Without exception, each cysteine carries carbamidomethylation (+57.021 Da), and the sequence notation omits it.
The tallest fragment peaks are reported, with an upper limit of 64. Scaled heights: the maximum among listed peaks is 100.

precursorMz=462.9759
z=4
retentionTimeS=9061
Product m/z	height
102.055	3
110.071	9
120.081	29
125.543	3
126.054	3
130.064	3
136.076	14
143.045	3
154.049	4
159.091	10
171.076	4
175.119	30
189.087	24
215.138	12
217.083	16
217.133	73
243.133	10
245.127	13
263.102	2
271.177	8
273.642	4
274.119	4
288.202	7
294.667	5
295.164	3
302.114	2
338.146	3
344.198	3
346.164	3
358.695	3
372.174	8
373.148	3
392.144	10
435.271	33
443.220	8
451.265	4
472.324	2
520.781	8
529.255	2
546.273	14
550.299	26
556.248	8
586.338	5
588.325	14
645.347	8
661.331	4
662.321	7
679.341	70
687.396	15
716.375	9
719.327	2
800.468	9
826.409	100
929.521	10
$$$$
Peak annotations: y1 +R at 175.119, y4 +HSF at 546.273, y4^2+ at 273.642, y5 +V at 645.347, y6 +A at 716.375, y6^2+ at 358.695, b3 +AEH at 338.146, b5 +AF at 556.248, y4-NH3 at 529.255, y7-NH3^2+ at 443.220, int DWA at 373.148, immonium E at 102.055, immonium H at 110.071, immonium F at 120.081, immonium Y at 136.076, immonium W at 159.091
Interpretation: AEHAFYLDWAVHSFR
Match probability: 0.99
Modifications: none | Monoisotopic mass: 1847.8744 Da | Mass error: +0.1 ppm | Bond coverage: 6 of 14 | Residues whose order the peaks leave open: A1-H3, A4-F5, Y6-W9, H12-F14

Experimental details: The sample was digested using trypsin. Acquisition instrument: Q Exactive.